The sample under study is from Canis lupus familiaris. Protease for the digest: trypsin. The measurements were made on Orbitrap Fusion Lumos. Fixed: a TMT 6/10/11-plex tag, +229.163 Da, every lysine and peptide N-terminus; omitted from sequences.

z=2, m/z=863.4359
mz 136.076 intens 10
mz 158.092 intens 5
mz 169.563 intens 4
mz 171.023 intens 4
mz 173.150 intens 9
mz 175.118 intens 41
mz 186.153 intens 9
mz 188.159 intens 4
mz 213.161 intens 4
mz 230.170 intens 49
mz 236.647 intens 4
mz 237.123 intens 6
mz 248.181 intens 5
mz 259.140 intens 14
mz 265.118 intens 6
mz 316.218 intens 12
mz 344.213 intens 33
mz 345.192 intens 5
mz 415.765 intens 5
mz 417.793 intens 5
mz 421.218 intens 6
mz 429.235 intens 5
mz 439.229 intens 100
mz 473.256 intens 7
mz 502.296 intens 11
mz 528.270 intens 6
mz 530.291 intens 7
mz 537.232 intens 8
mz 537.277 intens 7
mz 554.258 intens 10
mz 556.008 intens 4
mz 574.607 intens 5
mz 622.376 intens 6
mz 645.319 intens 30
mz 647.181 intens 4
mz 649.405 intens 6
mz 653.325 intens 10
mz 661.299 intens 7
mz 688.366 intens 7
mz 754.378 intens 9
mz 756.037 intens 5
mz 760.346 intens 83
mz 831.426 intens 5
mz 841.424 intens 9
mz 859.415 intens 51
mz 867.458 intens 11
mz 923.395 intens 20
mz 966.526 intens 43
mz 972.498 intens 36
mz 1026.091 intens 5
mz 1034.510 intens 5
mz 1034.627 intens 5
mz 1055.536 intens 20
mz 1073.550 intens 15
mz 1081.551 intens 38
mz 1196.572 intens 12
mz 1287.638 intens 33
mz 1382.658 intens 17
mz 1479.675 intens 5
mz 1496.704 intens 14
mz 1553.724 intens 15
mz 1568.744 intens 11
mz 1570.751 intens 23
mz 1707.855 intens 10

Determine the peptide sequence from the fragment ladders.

Precursor m/z 863.4359, charge 2+, neutral mass 1724.857 Da.

Starting from water plus a proton (19.018), the y series reads from the C-terminus:
y1 175.118: +156.100 = R
y3 439.229: +264.111 = a gap consistent with T + Y
y4 554.258: +115.029 = D
y5 653.325: +99.067 = V
y6 754.378: +101.053 = T
y7 867.458: +113.080 = L/I
y8 966.526: +99.068 = V
y9 1081.551: +115.025 = D
y10 1196.572: +115.021 = D
y11 1382.658: +186.086 = W
End of the y ladder to MH+: 343.21 = N with the terminal +229.16

Starting from a proton (1.007), the b series reads from the N-terminus:
b1 344.213: +343.206 = N with the terminal +229.16
b2 530.291: +186.078 = W
b3 645.319: +115.028 = D
b4 760.346: +115.027 = D
b5 859.415: +99.069 = V
b6 972.498: +113.083 = L/I
b7 1073.550: +101.052 = T
b9 1287.638: +214.088 = a gap consistent with D + V
Going from the last b ion to the whole peptide (MH+ minus water): 420.22 = unidentified residues

Combined: NWDDVLTVD<gap 264.111>R. These steps give only the mass of each gap. L stands for leucine or isoleucine, which have the same mass.

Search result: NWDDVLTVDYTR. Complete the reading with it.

264.111 Da is YT, whose residues add up to 264.111.
Peptide mass: 1724.857 Da (calculated).

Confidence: 99%
Fragment ions:
136.076  Imm-Y
158.092  y1-NH3
175.118  y1
213.161  int VL
230.170  whole tag
237.123  int YT-CO
259.140  y2-NH3
265.118  int YT
316.218  a1
344.213  b1
421.218  y3-H2O
429.235  int DVLT
439.229  y3
502.296  a2
530.291  b2
537.232  y4-NH3
554.258  y4
645.319  b3
653.325  y5
754.378  y6
760.346  b4
859.415  b5
867.458  y7
966.526  y8
972.498  b6
1055.536  b7-H2O
1073.550  b7
1081.551  y9
1196.572  y10
1287.638  b9
1382.658  y11